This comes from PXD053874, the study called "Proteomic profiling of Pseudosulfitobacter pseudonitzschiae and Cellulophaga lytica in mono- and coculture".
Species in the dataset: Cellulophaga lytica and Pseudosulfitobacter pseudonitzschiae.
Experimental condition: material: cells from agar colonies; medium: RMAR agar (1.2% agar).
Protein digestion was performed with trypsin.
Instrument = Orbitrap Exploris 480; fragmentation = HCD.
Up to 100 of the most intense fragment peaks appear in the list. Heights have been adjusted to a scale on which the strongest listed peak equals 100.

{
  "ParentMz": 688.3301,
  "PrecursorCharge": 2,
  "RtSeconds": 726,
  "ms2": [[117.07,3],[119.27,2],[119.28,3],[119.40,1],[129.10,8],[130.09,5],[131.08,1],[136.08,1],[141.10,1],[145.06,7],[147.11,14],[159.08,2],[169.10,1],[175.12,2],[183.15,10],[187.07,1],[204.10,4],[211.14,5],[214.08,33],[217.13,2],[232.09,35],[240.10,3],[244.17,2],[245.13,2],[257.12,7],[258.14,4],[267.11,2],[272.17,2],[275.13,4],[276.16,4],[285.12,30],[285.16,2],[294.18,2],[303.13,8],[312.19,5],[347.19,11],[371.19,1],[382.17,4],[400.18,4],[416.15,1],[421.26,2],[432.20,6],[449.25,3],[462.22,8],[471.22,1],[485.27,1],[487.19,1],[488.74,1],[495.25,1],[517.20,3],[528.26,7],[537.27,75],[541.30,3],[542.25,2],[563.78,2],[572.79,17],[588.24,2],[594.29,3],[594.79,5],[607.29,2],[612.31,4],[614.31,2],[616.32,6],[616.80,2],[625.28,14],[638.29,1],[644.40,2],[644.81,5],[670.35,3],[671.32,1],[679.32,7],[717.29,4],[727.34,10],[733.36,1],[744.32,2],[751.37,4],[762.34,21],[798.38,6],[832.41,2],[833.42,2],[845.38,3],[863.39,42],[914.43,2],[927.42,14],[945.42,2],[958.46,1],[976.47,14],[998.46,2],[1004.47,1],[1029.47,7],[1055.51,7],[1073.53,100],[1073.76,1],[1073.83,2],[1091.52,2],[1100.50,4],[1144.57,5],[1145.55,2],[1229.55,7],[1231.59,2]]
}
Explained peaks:
a2 117.07
y1-H2O 129.10
y1-NH3 130.09
int SA-CO 131.08
Y immonium 136.08
int AP-CO 141.10
b2 145.06
y1 147.11
int SA 159.08
int AP 169.10
int PI-CO 183.15
int DA 187.07
a3 204.10
int PI 211.14
b3-H2O 214.08
b3 232.09
y2-H2O 258.14
a4 275.13
y2 276.16
b4-H2O 285.12
int PIT-H2O 294.18
b4 303.13
int PIT 312.19
y3 347.19
b5-H2O 382.17
b5 400.18
int HYD 416.15
y7++ 432.20
y4 462.22
int HYDA 487.19
y8++ 488.74
b6-H2O 495.25
int THYD 517.20
y9-H2O++ 528.26
y9++ 537.27
y10-H2O++ 563.78
y10++ 572.79
y11-H2O++ 607.29
int PITHY 612.31
b7 614.31
y5 625.28
y12++ 644.81
precursor-H2O++ 679.32
int PITHYD 727.34
b8-H2O 733.36
b8 751.37
y6 762.34
y7-H2O 845.38
y7 863.39
b9 914.43
y8-H2O 958.46
y8 976.47
b10 1029.47
y9-H2O 1055.51
y9 1073.53
b11 1100.50
y10 1144.57
b12 1229.55
y11 1231.59
Best match: SGSAPITHYDAEK, very strong
Modifications: none; Molecular formula: C59H90N16O22; Calculated mass: 1374.6416 Da; Error: +3.0 ppm; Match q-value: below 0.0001; Organism: Cellulophaga lytica; Residues the ladder does not order: none